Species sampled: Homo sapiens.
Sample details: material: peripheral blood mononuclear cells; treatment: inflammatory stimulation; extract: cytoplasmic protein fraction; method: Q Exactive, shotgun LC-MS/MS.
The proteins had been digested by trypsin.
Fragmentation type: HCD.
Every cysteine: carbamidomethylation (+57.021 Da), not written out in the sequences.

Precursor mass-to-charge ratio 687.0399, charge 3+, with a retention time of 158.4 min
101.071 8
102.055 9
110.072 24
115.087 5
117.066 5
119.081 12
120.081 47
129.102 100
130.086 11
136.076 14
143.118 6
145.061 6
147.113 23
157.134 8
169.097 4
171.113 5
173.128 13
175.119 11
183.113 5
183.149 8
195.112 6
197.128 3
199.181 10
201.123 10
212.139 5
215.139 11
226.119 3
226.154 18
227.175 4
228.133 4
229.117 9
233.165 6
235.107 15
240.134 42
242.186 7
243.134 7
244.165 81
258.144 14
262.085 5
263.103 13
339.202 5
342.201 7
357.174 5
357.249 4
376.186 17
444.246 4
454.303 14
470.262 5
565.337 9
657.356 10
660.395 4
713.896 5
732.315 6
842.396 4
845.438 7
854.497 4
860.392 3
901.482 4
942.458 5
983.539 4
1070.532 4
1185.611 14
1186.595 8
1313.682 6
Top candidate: GSLLDFLKSDEGSKQPLPK
Chance of being right: 0.99
Elemental formula: C92H151N23O30
Calculated monoisotopic mass: 2058.0997 Da
Neutral mass: 2058.098 Da
Order not shown by the fragments: G1-S2, L4-F6, S9-D10, E11-Q15
Fragment annotation:
  129.102 y1-H2O
  244.165 y2
  120.081 immonium F
  240.134 b3-H2O
  147.113 y1
  226.154 y2-H2O
  376.186 LDF internal
  235.107 DF-CO internal
  454.303 y4
  258.144 b3
  1185.611 y11
  173.128 SL-CO internal
  263.103 DF internal
  130.086 y1-NH3
  199.181 LL-CO internal
  201.123 SL internal
  657.356 y12 2+
  102.055 immonium E
  229.117 LD internal
  565.337 y5-NH3
  101.071 immonium Q
  242.186 LK internal
  342.201 LLD internal
  145.061 b2
  339.202 QPL internal
  713.896 y13 2+
  183.113 SL-H2O internal
  117.066 a2
  983.539 y9
  901.482 y16 2+
  357.249 y3
  444.246 LKSD internal
  227.175 LL internal
  226.119 QP internal